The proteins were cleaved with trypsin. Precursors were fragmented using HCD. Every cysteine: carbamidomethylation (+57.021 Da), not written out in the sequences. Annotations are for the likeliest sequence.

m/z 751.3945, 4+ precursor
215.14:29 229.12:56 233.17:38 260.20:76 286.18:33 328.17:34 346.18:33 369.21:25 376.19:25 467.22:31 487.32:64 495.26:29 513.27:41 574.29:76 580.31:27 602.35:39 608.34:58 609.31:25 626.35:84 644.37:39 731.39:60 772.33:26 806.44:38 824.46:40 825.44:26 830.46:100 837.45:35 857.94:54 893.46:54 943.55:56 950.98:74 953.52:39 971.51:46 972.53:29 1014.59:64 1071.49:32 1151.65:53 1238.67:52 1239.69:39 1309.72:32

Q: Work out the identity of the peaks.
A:
260.20 y2 +IK
487.32 y4 +NL
602.35 y5 +D
731.39 y6 +E
830.46 y7 +V
943.55 y8 +I
1014.59 y9 +A
1151.65 y10 +H
1238.67 y11 +S
1309.72 y12 +A
857.94 y16(2+)
893.46 y17(2+) +A
950.98 y18(2+) +D
286.18 b3 +ALT
644.37 b7
369.21 b4-18
513.27 b6-18
626.35 b7-18
824.46 b9-18
971.51 b10-18
215.14 internal LT
229.12 internal ID
328.17 internal PTF-18
346.18 internal PTF
376.19 internal FID
574.29 internal PTFID

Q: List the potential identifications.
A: ALTTGSLPTFIDAGSNFASHAIVEDNLIK (99%)

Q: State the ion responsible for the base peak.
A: At m/z 830.46 the ion is y7, which denotes the last 7 residues (VEDNLIK), charge 1+.

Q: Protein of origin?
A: GPI ethanolamine phosphate transferase 3, catalytic subunit (PIGO, Q8TEQ8), residues 137 to 165.

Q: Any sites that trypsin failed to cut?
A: No missed sites.